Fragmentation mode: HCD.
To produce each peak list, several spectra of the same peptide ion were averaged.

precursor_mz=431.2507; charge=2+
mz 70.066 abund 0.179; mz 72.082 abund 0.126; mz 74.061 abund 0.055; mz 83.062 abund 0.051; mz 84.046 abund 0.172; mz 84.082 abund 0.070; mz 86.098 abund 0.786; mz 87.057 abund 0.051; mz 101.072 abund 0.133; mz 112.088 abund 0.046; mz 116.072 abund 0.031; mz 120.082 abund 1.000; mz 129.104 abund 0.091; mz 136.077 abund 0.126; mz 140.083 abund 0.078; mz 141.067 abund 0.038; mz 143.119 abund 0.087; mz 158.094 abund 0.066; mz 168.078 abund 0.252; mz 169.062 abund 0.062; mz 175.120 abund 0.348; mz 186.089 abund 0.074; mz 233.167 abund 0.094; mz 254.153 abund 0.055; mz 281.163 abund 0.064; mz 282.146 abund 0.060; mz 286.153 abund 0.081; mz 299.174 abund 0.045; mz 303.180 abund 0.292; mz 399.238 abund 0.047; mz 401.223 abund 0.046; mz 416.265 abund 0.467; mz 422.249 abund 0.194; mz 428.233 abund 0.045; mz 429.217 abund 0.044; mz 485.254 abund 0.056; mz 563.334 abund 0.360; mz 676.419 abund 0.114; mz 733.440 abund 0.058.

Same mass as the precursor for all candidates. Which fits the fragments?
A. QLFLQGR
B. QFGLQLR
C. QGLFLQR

Option: C; peptide: QGLFLQR. Number of matched b and y ions: 2 for A, 3 for B and 8 for C.

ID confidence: very strong
Interpreted peaks: [(175.12, "y1"), (303.18, "y2"), (416.27, "y3"), (563.33, "y4"), (676.42, "y5"), (733.44, "y6"), (186.09, "b2"), (299.17, "b3"), (286.15, "y2-17"), (399.24, "y3-17"), (168.08, "b2-18"), (169.06, "b2-17"), (281.16, "b3-18"), (282.15, "b3-17"), (428.23, "b4-18"), (429.22, "b4-17"), (101.07, "a1"), (158.09, "a2"), (422.25, "p-18(2+)"), (84.05, "Imm-Q-17"), (86.10, "Imm-L/I"), (112.09, "Imm-R-17"), (120.08, "Imm-F")]